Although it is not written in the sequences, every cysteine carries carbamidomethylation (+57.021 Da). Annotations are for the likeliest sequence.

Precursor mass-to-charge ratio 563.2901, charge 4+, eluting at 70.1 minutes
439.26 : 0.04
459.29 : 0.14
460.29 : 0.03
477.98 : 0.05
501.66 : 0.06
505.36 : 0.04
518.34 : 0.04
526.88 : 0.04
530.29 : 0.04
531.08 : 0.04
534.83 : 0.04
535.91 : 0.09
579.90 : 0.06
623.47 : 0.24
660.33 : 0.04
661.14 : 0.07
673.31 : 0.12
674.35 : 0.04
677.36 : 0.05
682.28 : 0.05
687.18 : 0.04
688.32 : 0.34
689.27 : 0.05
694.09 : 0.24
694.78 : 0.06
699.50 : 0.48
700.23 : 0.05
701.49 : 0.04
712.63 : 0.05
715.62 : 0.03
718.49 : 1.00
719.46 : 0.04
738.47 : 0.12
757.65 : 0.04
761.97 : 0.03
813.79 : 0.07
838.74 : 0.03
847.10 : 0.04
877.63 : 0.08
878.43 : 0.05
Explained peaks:
y4 459.29
y4 iso1 460.29
b11(2+) 623.47
y6 673.31
y6 iso1 674.35
b6 688.32
b6 iso1 689.27
y18(3+) 694.09
Proposed sequence: GIQEFLDKVSQQGM[Oxidation]DVALQK (prob. 99%)
Formula: C97H160N26O33S; Calculated mass: 2249.1362 Da; Error: -2.2 ppm; Bonds covered: 5 of 19; Order taken from the database: G1-I2, Q3-L6, D7-Q11, Q12-M14, D15-V16, A17-K20

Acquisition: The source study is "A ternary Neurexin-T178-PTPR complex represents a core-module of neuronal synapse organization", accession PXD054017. Organisms in this study: Mus musculus and Rattus norvegicus. Peptides were produced with trypsin as the protease. MS/MS fragmentation: CID. Fragments were measured at unit resolution, so match them within 0.5 m/z.